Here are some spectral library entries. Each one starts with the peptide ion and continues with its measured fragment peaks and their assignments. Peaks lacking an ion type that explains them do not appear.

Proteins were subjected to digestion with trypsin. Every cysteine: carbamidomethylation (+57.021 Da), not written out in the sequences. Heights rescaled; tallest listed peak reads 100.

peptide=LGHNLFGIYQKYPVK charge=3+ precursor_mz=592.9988
129.102,"61"[y1-18] 130.086,"33"[y1-17] 136.076,"100"[imm Y] 143.118,"31"[a2] 147.113,"44"[y1] 169.133,"10"[internal PV-28]
171.113,"15"[b2] 195.088,"8"[internal GH] 197.128,"8"[internal PV] 292.129,"11"[internal YQ] 308.172,"10"[b3] 343.234,"27"[y3]
463.259,"8"[y7^2+] 506.297,"19"[y4] 535.295,"9"[b5] 536.294,"13"[y13^3+] 634.392,"18"[y5] 636.347,"9"[b11^2+]
682.362,"13"[b6] 717.882,"9"[b12^2+] 739.388,"34"[b7] 745.422,"10"[y6-17] 762.447,"12"[y6] 852.469,"20"[b8]
925.517,"22"[y7]
Match probability: 99%

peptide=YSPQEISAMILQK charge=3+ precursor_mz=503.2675
104.053,"36"[imm M] 129.102,"33"[y1-18] 130.087,"13"[y1-17] 136.076,"64"[imm Y] 147.113,"28"[y1] 223.108,"37"[a2]
251.103,"23"[b2] 257.162,"14"[y2-18] 258.144,"31"[y2-17] 275.172,"32"[y2] 290.116,"16"[internal SAM] 316.170,"9"[internal AMI]
355.161,"100"[internal PQE] 388.256,"53"[y3] 403.198,"17"[internal ISAM] 442.194,"10"[internal SPQE] 468.246,"17"[internal PQEI] 476.214,"14"[b4]
501.339,"48"[y4] 555.278,"13"[internal PQEIS] 577.260,"7"[a5] 587.248,"16"[b5-18] 588.232,"8"[b5-17] 605.257,"47"[b5]
632.380,"51"[y5] 703.418,"35"[y6] 718.343,"7"[b6] 790.451,"82"[y7]
Match probability: 99%